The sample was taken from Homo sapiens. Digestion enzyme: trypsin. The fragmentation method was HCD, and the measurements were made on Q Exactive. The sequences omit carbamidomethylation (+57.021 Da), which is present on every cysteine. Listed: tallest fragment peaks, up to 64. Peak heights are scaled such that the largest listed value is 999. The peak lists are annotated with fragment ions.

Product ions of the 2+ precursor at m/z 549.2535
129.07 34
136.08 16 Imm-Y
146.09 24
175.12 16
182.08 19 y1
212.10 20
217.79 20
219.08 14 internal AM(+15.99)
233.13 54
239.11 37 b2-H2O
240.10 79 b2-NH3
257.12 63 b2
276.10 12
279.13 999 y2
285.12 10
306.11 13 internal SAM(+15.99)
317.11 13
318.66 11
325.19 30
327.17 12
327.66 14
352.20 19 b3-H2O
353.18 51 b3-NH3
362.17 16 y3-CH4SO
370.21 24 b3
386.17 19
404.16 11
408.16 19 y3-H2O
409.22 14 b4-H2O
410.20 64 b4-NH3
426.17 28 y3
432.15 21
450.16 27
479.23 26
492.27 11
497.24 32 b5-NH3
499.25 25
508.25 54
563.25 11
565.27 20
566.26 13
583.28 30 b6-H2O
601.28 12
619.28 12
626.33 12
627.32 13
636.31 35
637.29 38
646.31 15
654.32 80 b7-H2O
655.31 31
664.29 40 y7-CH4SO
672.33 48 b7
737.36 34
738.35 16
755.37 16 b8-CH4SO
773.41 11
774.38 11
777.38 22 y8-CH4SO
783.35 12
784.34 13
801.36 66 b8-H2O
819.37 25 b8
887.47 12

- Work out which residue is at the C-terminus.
  Tyrosine [Y].

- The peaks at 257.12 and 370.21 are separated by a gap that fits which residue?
  The separation is 113.09, consistent with leucine or isoleucine (L/I) at residue mass 113.08.

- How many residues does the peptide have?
  10 amino acid residues.

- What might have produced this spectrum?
  * QQIGSSAM(+15.99)PY | 0.99

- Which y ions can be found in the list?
  y1, y2 and y3.